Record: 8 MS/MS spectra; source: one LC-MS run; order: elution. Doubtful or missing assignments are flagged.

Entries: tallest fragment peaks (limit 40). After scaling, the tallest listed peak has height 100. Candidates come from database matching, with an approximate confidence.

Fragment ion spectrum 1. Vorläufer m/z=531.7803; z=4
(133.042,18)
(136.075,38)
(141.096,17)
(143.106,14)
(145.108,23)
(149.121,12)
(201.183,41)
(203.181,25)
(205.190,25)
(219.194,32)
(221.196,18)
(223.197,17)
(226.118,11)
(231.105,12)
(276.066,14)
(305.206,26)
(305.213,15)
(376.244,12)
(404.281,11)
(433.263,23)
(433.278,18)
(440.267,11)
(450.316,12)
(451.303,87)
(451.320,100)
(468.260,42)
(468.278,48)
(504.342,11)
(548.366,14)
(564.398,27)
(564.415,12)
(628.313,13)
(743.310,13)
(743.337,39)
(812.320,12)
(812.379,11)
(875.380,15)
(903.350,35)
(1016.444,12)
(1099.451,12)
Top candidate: [+304.2054]-YC[+57.0215]DC[+57.0215]LTESNLIK[+304.2054], probability 0.99
Modified residues: an iTRAQ 8-plex tag on the N-terminus, carbamidomethylation on C2, carbamidomethylation on C4 and an iTRAQ 8-plex tag on K12; Theoretical neutral mass: 2123.0852 Da; Bond coverage: 7 of 11; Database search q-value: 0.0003; Precursor neutral mass: 2123.092 Da
Annotation: 451.32 is y1 +K[+304.2054], 564.40 is y2 +I, 468.28 is b1 +[+304.2054]-Y, 628.31 is b2 +C[+57.0215], 743.34 is b3 +D, 903.35 is b4 +C[+57.0215], 1016.44 is b5 +L, 133.04 is immonium C(cam), 136.08 is immonium Y, 305.21 is whole tag

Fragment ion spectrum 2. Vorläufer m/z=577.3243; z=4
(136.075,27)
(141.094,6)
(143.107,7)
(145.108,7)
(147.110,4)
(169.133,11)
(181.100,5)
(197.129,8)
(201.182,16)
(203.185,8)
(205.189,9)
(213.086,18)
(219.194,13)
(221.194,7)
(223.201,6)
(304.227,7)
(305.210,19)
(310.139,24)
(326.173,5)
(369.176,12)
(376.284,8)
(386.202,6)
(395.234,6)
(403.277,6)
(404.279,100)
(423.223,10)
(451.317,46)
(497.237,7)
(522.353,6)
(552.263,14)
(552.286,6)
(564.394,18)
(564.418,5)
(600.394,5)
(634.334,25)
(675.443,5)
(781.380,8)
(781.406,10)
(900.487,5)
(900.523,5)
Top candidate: [+304.2054]-VPVGDQPPDIEYQIK[+304.2054], probability 0.90
Modified residues: an iTRAQ 8-plex tag on the N-terminus and an iTRAQ 8-plex tag on K15; Theoretical neutral mass: 2305.2779 Da; Bond coverage: 5 of 14; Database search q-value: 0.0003; Precursor neutral mass: 2305.268 Da
Annotation: 451.32 is y1 +K[+304.2054], 564.39 is y2 +I, 404.28 is b1 +[+304.2054]-V, 600.39 is b3 +PV, 900.52 is b6 +GDQ, 675.44 is y3-17, 376.28 is a1, 169.13 is internal PV-28, 197.13 is internal PV, 213.09 is internal PD, 310.14 is internal PPD, 369.18 is internal PVGD, 423.22 is internal PPDI, 552.26 is internal PPDIE, 136.08 is immonium Y, 305.21 is whole tag

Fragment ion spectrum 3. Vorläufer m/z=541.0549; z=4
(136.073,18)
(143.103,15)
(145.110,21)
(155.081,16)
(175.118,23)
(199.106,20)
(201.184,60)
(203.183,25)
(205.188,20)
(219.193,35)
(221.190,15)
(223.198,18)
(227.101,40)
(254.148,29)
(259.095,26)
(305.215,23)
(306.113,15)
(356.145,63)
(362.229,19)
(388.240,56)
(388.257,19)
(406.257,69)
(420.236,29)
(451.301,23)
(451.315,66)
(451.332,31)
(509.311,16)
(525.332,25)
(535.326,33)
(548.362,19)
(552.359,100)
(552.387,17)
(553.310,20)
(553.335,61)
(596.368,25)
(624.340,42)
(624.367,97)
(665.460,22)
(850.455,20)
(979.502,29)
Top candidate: [+304.2054]-TFAPEEISAM[+15.9949]VLTK[+304.2054], probability 0.99
Modified residues: an iTRAQ 8-plex tag on the N-terminus, oxidation on M10 and an iTRAQ 8-plex tag on K14; Theoretical neutral mass: 2160.1962 Da; Bond coverage: 9 of 13; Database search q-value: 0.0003; Precursor neutral mass: 2160.190 Da
Annotation: 451.32 is y1 +K[+304.2054], 552.36 is y2 +T, 665.46 is y3 +L, 535.33 is y7^2, 406.26 is b1 +[+304.2054]-T, 553.34 is b2 +F, 624.37 is b3 +A, 850.46 is b5 +PE, 979.50 is b6 +E, 525.33 is a2, 596.37 is a3, 199.11 is internal PE-28, 227.10 is internal PE, 306.11 is internal SAM[+15.9949], 356.15 is internal PEE

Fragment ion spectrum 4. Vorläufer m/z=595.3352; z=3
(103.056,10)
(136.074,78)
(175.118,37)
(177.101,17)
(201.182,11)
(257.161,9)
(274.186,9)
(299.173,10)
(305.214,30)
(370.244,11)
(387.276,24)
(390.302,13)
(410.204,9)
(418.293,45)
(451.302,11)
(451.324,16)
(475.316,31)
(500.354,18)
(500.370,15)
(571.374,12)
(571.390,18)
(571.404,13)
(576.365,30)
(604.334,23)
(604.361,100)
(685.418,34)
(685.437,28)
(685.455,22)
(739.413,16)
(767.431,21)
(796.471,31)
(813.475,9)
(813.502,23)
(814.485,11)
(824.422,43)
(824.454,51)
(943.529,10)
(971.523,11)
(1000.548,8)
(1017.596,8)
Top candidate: [+304.2054]-LGEYGFQNALLVR, probability 0.65 / [+304.2054]-LGEYGFQNALIVR, probability 0.30
The I/L forms fit the peaks equally well.
Precursor neutral mass: 1782.984 Da
Annotation under the best match: 175.12 is y1 +R, 274.19 is y2 +V, 387.28 is y3 +L, 500.35 is y4 +L, 571.39 is y5 +A, 685.44 is y6 +N, 813.50 is y7 +Q, 1017.60 is y9 +GF, 418.29 is b1 +[+304.2054]-L, 475.32 is b2 +G, 604.36 is b3 +E, 767.43 is b4 +Y, 824.45 is b5 +G, 971.52 is b6 +F, 257.16 is y2-17, 370.24 is y3-17, 796.47 is y7-17, 943.53 is y8-17, 1000.55 is y9-17, 390.30 is a1, 576.37 is a3, 299.17 is internal NAL, 136.07 is immonium Y, 305.21 is whole tag

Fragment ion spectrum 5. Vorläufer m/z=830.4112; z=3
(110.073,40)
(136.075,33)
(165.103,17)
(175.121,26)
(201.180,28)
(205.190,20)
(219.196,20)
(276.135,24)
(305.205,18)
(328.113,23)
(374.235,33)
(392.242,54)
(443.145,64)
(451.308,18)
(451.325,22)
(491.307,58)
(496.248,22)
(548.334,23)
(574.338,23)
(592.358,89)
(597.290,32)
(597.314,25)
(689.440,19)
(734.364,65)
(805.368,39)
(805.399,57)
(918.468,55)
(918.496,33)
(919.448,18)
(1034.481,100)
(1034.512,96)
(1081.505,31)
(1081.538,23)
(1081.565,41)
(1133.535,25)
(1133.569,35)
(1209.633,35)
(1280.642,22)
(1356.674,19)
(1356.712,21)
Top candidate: [+304.2054]-SVTPDDDVFQYLAHTYASR, probability 0.99
Modified residues: an iTRAQ 8-plex tag on the N-terminus; Theoretical neutral mass: 2488.2177 Da; Bond coverage: 13 of 18; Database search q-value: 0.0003; Precursor neutral mass: 2488.212 Da
Annotation: 175.12 is y1 +R, 496.25 is y4 +YAS, 597.29 is y5 +T, 734.36 is y6 +H, 805.40 is y7 +A, 918.47 is y8 +L, 1081.54 is y9 +Y, 1356.67 is y11 +FQ, 392.24 is b1 +[+304.2054]-S, 491.31 is b2 +V, 592.36 is b3 +T, 1034.48 is b7, 1133.57 is b8 +V, 1280.64 is b9 +F, 276.14 is internal FQ, 328.11 is internal PDD, 110.07 is immonium H, 136.08 is immonium Y

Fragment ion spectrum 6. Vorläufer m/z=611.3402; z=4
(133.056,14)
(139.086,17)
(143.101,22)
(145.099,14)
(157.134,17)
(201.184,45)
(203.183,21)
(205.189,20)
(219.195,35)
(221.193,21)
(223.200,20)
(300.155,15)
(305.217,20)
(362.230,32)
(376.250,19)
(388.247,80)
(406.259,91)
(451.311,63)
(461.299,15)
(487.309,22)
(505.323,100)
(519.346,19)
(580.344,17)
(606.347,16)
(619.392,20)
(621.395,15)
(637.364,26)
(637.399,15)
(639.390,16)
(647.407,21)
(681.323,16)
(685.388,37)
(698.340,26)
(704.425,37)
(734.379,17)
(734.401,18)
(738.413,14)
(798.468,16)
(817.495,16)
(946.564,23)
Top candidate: [+304.2054]-TLQGLEIELQSQLSM[+15.9949]K[+304.2054], probability 0.80 / [+304.2054]-TIQGLEIELQSQLSM[+15.9949]K[+304.2054], probability 0.05
The I/L forms fit the peaks equally well.
Precursor neutral mass: 2441.332 Da
Annotation under the best match: 451.31 is y1 +K[+304.2054], 685.39 is y3 +SM[+15.9949], 798.47 is y4 +L, 406.26 is b1 +[+304.2054]-T, 519.35 is b2 +L, 647.41 is b3 +Q, 704.43 is b4 +G, 817.50 is b5 +L, 946.56 is b6 +E, 580.34 is y2-18, 300.16 is internal GLE

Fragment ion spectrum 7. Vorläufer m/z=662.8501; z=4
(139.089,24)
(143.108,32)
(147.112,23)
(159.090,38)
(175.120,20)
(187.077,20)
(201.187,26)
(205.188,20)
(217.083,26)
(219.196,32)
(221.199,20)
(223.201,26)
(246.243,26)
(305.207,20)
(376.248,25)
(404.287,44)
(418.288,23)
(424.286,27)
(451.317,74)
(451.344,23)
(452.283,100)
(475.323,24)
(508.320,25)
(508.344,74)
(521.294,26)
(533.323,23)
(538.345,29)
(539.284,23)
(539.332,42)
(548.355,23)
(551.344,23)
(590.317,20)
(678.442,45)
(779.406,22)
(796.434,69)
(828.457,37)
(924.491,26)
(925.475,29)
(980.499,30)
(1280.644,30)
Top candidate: [+304.2054]-FSWAQGTDTILADEMGLGK[+304.2054], probability 0.90
Modified residues: an iTRAQ 8-plex tag on the N-terminus and an iTRAQ 8-plex tag on K19; Theoretical neutral mass: 2647.3777 Da; Bond coverage: 6 of 18; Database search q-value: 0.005; Precursor neutral mass: 2647.371 Da
Annotation: 451.32 is y1 +K[+304.2054], 508.34 is y2 +G, 678.44 is y4 +GL, 452.28 is b1 +[+304.2054]-F, 796.43 is b4 +SWA, 924.49 is b5 +Q, 521.29 is b2-18, 1280.64 is b9-18, 424.29 is a1, 159.09 is immonium W

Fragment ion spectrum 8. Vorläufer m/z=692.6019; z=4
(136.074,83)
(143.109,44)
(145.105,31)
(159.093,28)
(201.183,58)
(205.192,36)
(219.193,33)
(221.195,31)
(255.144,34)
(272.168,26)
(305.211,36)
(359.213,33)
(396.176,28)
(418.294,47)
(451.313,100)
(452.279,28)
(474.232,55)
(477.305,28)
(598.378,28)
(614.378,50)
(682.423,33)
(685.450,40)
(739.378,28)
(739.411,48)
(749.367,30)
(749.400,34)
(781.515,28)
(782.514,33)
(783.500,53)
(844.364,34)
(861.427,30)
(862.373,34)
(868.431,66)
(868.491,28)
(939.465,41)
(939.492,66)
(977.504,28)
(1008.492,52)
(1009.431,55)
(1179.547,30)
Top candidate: [+304.2054]-TAFDEAIAELDTLNEESYK[+304.2054], probability 0.90
Modified residues: an iTRAQ 8-plex tag on the N-terminus and an iTRAQ 8-plex tag on K19; Theoretical neutral mass: 2766.4061 Da; Bond coverage: 4 of 18; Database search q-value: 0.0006; Precursor neutral mass: 2766.378 Da
Annotation: 451.31 is y1 +K[+304.2054], 614.38 is y2 +Y, 868.43 is b5, 939.47 is b6 +A, 136.07 is immonium Y, 305.21 is whole tag

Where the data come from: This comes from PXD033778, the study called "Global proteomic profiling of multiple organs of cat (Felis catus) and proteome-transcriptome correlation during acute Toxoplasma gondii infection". The sample is from Felis catus. Proteolysis was carried out with trypsin. The instrument in this experiment was TripleTOF 5600.